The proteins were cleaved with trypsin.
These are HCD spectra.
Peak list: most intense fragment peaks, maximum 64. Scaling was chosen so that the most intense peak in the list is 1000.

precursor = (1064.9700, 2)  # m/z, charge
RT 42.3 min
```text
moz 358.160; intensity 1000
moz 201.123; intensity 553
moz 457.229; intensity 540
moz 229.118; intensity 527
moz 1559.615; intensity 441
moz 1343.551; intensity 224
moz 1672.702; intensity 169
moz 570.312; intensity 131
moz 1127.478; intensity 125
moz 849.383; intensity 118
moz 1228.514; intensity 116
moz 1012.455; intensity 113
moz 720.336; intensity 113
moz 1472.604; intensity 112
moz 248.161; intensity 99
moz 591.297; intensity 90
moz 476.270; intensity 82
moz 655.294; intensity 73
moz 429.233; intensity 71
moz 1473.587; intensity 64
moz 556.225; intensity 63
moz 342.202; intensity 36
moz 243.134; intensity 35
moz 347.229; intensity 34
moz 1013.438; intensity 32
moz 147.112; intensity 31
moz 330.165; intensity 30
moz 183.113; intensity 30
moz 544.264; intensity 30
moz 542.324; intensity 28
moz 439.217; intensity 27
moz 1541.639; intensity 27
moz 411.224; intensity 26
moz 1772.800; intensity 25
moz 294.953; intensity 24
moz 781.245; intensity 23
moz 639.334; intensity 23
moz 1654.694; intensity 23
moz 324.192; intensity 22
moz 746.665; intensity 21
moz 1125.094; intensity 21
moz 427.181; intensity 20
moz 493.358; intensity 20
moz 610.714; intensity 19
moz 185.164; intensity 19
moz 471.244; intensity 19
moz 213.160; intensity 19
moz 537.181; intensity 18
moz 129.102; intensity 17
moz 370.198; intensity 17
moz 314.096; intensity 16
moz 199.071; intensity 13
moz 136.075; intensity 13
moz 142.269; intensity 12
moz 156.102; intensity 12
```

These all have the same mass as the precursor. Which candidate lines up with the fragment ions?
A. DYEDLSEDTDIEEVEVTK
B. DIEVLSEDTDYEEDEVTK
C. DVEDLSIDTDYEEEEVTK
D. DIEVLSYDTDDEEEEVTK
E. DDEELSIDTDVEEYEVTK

B, that is, DIEVLSEDTDYEEDEVTK. Counting the matched b and y ions gives 4 for A, 18 for B, 4 for C, 11 for D and 5 for E.

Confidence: confident
Peaks accounted for: 129.102 y1-H2O | 136.075 immonium Y | 147.112 y1 | 185.164 int. VL-CO | 201.123 a2 | 213.160 int. VL | 229.118 b2 | 243.134 int. IE | 248.161 y2 | 324.192 int. IEV-H2O | 330.165 a3 | 342.202 int. IEV | 347.229 y3 | 358.160 b3 | 429.233 a4 | 439.217 b4-H2O | 457.229 b4 | 476.270 y4 | 537.181 int. DYEE | 570.312 b5 | 591.297 y5 | 639.334 b6-H2O | 720.336 y6 | 849.383 y7 | 1012.455 y8 | 1127.478 y9 | 1228.514 y10 | 1343.551 y11 | 1472.604 y12 | 1559.615 y13 | 1654.694 y14-H2O | 1672.702 y14